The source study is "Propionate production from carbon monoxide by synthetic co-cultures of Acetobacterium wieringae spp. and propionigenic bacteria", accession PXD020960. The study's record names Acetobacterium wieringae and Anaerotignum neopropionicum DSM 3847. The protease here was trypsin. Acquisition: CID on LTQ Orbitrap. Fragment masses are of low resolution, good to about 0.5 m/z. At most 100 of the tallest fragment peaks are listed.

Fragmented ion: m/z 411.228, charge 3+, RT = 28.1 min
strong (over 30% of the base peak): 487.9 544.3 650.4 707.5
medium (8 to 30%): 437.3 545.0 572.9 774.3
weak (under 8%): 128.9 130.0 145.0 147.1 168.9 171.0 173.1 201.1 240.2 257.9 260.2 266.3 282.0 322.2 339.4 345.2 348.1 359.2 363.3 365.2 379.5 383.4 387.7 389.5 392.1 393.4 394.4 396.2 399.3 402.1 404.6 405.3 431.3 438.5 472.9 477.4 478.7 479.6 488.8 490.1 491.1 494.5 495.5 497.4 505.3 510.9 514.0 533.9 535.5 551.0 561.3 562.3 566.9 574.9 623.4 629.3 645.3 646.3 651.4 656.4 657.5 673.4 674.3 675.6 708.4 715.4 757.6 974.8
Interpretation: SGITVTEHFLK
Estimated probability: 0.99
PTMs: none
Share of listed intensity explained: 47%
Species: Anaerotignum neopropionicum
Precursor neutral mass: 1230.662 Da
Residues whose order the peaks leave open: T6-E7, H8-F9
Annotation: 147.1 (y(1) +K), 260.2 (y(2) +L), 544.3 (y(4) +HF), 774.3 (y(6) +TE), 387.7 (y(6)++), 437.3 (y(7)++ +V), 487.9 (y(8)++ +T), 572.9 (y(10)++ +GI), 145.0 (b(2) +SG), 359.2 (b(4) +IT)